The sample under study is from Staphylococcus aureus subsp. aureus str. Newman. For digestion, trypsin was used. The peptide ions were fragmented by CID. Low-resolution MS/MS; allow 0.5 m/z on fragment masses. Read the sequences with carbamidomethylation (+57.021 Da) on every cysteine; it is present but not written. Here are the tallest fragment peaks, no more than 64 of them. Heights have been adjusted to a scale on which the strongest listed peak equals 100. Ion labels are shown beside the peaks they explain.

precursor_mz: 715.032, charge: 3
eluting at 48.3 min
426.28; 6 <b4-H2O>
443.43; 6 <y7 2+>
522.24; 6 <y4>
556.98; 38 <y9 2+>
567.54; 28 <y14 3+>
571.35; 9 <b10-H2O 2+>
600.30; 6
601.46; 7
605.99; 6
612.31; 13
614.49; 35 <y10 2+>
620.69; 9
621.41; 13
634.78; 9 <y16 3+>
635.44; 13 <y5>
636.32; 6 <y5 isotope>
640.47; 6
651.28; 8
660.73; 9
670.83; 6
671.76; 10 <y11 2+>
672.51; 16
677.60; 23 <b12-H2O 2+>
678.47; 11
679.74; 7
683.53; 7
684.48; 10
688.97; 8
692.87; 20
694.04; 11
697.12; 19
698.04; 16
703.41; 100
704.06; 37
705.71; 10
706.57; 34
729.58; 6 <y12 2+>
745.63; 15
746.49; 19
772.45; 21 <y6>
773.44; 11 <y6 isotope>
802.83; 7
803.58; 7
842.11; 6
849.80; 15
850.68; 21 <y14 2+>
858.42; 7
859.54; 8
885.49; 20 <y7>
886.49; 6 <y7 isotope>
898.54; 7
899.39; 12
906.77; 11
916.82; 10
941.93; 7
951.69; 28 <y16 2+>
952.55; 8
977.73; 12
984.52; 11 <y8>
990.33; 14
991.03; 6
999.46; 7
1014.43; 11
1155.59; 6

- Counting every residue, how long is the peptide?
  18 residues long.

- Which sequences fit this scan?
  #1 QLSDNKDDDKVIHLNNFK (confidence 99%)

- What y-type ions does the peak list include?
  y4, y5, y6, y7, y8, y9, y10, y11, y12, y14 and y16.

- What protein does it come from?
  Uncharacterized protein (NWMN_2456, A0A0H3KAN4), residues 33 to 50.

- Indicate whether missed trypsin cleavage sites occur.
  The chain stayed uncut after K6 and K10, which makes 2.

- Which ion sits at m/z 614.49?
  Peak m/z 614.49 -> y10 2+: the last 10 residues (DKVIHLNNFK), charge 2+.